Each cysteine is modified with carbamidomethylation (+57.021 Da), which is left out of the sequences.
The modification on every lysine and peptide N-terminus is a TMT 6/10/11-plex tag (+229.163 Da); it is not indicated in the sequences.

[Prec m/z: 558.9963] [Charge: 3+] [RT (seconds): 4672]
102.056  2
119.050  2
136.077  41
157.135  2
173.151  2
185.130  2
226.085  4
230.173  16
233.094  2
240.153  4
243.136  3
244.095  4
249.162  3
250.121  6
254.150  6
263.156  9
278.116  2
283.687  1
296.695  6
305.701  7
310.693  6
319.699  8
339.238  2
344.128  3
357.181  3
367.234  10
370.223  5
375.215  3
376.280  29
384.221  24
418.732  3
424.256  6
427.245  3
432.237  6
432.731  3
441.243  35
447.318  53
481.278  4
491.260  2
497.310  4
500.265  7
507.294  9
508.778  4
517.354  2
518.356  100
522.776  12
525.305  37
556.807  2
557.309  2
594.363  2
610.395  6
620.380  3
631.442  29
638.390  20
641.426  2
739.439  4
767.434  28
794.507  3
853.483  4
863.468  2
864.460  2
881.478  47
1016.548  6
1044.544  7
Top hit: HGTLENYLAAK
Reliability: very high, 99%
Next best: none
Calculated monoisotopic mass: 1673.9507 Da
Precursor error: +9.8 ppm
Matched intensity: 90%
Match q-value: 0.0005
Protein's organism: Desulfitobacterium hafniense
Peak labels: imm(E) = 102.056, imm(Y) = 136.077, internal LA-28 = 157.135, internal LA = 185.130, internal EN-18 = 226.085, cleaved tag = 230.173, internal LE = 243.136, internal EN = 244.095, internal NY-28 = 250.121, b_3-18^2 = 254.150, b_3^2 = 263.156, internal NY = 278.116, b_4-18^2 = 310.693, b_4^2 = 319.699, a_1 = 339.238, internal LEN = 357.181, b_1 = 367.234, b_5-18^2 = 375.215, y_1 = 376.280, b_5^2 = 384.221, b_2 = 424.256, b_6-18^2 = 432.237, b_6-17^2 = 432.731, b_6^2 = 441.243, y_2 = 447.318, a_3 = 497.310, b_3-18 = 507.294, y_3 = 518.356, b_7^2 = 522.776, b_3 = 525.305, a_4 = 610.395, b_4-18 = 620.380, y_4 = 631.442, b_4 = 638.390, a_5 = 739.439, b_5 = 767.434, y_5 = 794.507, a_6 = 853.483, b_6-18 = 863.468, b_6 = 881.478, a_7 = 1016.548, b_7 = 1044.544

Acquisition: Sample source (organism): Desulfitobacterium hafniense DCB-2. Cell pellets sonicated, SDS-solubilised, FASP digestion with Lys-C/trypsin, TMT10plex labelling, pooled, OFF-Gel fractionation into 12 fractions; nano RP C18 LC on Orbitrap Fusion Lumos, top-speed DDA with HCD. Conditions of this sample: strain: DCB-2; material: cells; extract: OFF-Gel peptide fraction; fraction: 09. Proteins were proteolysed with trypsin. Acquired on Orbitrap Fusion Lumos with HCD.